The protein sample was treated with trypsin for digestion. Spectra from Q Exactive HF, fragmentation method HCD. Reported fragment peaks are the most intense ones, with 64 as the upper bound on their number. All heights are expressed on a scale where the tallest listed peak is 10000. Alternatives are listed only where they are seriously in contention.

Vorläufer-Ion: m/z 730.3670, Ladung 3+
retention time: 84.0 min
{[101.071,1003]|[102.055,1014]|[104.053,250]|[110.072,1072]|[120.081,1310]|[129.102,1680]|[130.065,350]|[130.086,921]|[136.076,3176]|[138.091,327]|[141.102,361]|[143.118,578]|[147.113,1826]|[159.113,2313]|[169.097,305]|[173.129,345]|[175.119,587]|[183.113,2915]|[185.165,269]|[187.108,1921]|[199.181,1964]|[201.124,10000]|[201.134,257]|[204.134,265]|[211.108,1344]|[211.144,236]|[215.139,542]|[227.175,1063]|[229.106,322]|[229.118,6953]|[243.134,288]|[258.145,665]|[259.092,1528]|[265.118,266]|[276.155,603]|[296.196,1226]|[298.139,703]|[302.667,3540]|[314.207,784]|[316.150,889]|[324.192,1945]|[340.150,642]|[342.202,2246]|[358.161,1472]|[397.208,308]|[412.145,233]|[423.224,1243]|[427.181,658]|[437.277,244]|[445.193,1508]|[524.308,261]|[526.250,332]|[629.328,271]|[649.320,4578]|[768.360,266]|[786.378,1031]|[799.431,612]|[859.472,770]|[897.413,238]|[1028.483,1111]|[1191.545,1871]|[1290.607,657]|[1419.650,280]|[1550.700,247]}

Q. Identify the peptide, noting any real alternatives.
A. EVLLSVEEVYNQHPEFEK
Reliability: high, 99%
Runners-up: n/a

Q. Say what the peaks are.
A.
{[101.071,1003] [immonium Q]|[102.055,1014] [a1]|[104.053,250] [?]|[110.072,1072] [immonium H]|[120.081,1310] [immonium F]|[129.102,1680] [y1-H2O]|[130.065,350] [?]|[130.086,921] [y1-NH3]|[136.076,3176] [immonium Y]|[138.091,327] [?]|[141.102,361] [?]|[143.118,578] [?]|[147.113,1826] [y1]|[159.113,2313] [SV-CO internal]|[169.097,305] [SV-H2O internal]|[173.129,345] [?]|[175.119,587] [?]|[183.113,2915] [?]|[185.165,269] [?]|[187.108,1921] [SV internal]|[199.181,1964] [LL-CO internal]|[201.124,10000] [a2]|[201.134,257] [?]|[204.134,265] [?]|[211.108,1344] [b2-H2O]|[211.144,236] [?]|[215.139,542] [?]|[227.175,1063] [LL internal]|[229.106,322] [?]|[229.118,6953] [b2]|[243.134,288] [?]|[258.145,665] [y2-H2O]|[259.092,1528] [EE internal]|[265.118,266] [?]|[276.155,603] [y2]|[296.196,1226] [?]|[298.139,703] [SVE-H2O internal]|[302.667,3540] [?]|[314.207,784] [a3]|[316.150,889] [SVE internal]|[324.192,1945] [b3-H2O]|[340.150,642] [VEE-H2O internal]|[342.202,2246] [b3]|[358.161,1472] [VEE internal]|[397.208,308] [?]|[412.145,233] [?]|[423.224,1243] [y3]|[427.181,658] [?]|[437.277,244] [b4-H2O]|[445.193,1508] [SVEE internal]|[524.308,261] [b5-H2O]|[526.250,332] [?]|[629.328,271] [?]|[649.320,4578] [y5]|[768.360,266] [y6-H2O]|[786.378,1031] [y6]|[799.431,612] [?]|[859.472,770] [?]|[897.413,238] [y7-NH3]|[1028.483,1111] [y8]|[1191.545,1871] [y9]|[1290.607,657] [y10]|[1419.650,280] [y11]|[1550.700,247] [?]}